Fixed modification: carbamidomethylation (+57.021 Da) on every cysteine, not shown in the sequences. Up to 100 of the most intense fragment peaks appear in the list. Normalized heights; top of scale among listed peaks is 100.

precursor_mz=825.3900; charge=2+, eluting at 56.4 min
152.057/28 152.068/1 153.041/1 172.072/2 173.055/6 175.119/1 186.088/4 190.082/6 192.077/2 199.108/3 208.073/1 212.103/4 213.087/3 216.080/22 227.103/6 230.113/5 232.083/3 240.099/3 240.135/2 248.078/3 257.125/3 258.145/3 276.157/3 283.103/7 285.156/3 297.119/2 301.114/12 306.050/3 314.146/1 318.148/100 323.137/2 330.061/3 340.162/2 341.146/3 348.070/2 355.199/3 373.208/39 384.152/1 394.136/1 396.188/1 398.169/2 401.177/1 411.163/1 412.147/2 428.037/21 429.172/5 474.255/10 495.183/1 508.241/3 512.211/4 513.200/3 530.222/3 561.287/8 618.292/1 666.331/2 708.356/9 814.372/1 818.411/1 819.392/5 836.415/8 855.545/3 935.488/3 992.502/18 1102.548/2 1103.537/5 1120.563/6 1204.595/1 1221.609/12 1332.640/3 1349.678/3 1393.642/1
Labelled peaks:
276.157: y2 +EK
373.208: y3 +P
474.255: y4 +T
561.287: y5 +S
708.356: y6 +F
836.415: y7 +Q
935.488: y8 +V
992.502: y9 +G
1120.563: y10 +Q
1221.609: y11 +T
1349.678: y12 +Q
173.055: b2 +DG
301.114: b3 +Q
429.172: b4 +Q
530.222: b5 +T
814.372: b8 +QGV
258.145: y2-H2O
355.199: y3-H2O
818.411: y7-H2O
819.392: y7-NH3
1102.548: y10-H2O
1103.537: y10-NH3
1204.595: y11-NH3
1332.640: y12-NH3
666.331: y12-H2O 2+
283.103: b3-H2O
411.163: b4-H2O
412.147: b4-NH3
512.211: b5-H2O
401.177: a4
186.088: int GQ
199.108: int TP
212.103: int QT-H2O
227.103: int PE
230.113: int QT
257.125: int QQ
285.156: int QGV
314.146: int GQQ
Sequences that fit:
#1 DGQQTQGVQFSTPEK - 99%
Modified residues: none; Formula: C69H108N20O27; Calculated mass: 1648.7693 Da; Matched intensity: 48%; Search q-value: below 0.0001; Protein: Citramalate synthase (SPO2130, Q5LRJ7); Species: Ruegeria pomeroyi; Neutral mass: 1648.765 Da; Residues whose order the peaks leave open: D1-G2, E14-K15

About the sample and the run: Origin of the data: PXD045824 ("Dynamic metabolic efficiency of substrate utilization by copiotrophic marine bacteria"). The study covers Alteromonas macleodii and Ruegeria pomeroyi DSS-3. The sample: strain: DSS-3; material: cells; medium: glucose + acetate. The protein sample was treated with trypsin for digestion. Mass spectrometer: Orbitrap Fusion.